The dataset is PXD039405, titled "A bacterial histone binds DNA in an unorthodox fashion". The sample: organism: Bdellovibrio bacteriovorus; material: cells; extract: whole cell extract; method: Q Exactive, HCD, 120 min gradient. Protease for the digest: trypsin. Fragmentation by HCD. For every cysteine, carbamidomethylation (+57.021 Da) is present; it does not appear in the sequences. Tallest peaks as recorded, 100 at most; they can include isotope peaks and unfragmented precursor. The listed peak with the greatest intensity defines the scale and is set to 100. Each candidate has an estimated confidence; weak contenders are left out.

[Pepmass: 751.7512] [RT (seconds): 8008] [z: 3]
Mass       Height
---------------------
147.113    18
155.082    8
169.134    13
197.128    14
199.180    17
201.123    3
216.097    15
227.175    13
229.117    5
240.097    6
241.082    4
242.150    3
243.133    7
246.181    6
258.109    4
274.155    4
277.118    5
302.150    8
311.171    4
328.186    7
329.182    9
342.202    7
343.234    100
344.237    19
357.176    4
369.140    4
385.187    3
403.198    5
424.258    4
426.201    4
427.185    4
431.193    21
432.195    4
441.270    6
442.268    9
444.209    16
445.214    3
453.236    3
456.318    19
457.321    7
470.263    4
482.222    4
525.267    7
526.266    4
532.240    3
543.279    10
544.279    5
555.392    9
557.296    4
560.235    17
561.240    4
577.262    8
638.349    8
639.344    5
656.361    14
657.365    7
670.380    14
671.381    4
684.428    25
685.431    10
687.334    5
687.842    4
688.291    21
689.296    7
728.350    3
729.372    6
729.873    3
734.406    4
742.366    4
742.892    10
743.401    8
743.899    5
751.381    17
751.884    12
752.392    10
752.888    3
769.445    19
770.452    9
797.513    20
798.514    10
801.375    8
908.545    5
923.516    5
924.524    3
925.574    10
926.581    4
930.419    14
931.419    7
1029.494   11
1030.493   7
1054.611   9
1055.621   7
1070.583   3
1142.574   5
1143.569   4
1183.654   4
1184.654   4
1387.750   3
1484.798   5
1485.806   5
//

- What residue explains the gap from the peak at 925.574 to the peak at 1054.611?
  For a gap of 129.037, the match is glutamate (E), with residue mass 129.043.

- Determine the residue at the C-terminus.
  Lysine (K).

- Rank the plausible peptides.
  IISQLDVPGFEEQLEVIPVK (confident, 99%)

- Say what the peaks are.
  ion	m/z
y1+	147.113
y2+	246.181
y3+	343.234
y4+	456.318
y5+	555.392
y6+	684.428
y7+	797.513
y8+	925.574
y9+	1054.611
y10+	1183.654
y12+	1387.750
y13+	1484.798
b2+	227.175
b4+	442.268
b6+	670.380
b7+	769.445
b9+	923.516
b10+	1070.583
y8-NH3+	908.545
b4-H2O+	424.258
a2+	199.180
int(PG)	155.082
int(VP-CO)	169.134
int(VP)	197.128
int(IS)	201.123
int(SQ)	216.097
int(LD)	229.117
int(EQ-H2O)	240.097
int(QL)	242.150
int(LE)	243.133
int(EQ)	258.109
int(FE)	277.118
int(PGF)	302.150
int(ISQ-H2O)	311.171
int(LDV)	328.186
int(ISQ)	329.182
int(LEV)	342.202
int(QLD)	357.176
int(PGFE)	431.193
int(SQLD)	444.209
int(QLEV)	470.263
int(PGFEE)	560.235
int(PGFEEQ)	688.291
y3+ isotope	344.237
int(PGFE) isotope	432.195
int(SQLD) isotope	445.214
y4+ isotope	457.321
int(PGFEE) isotope	561.240
b6+ isotope	671.381
y6+ isotope	685.431
int(PGFEEQ) isotope	689.296
b7+ isotope	770.452
y7+ isotope	798.514
b9+ isotope	924.524
y8+ isotope	926.581
y9+ isotope	1055.621
y10+ isotope	1184.654
y13+ isotope	1485.806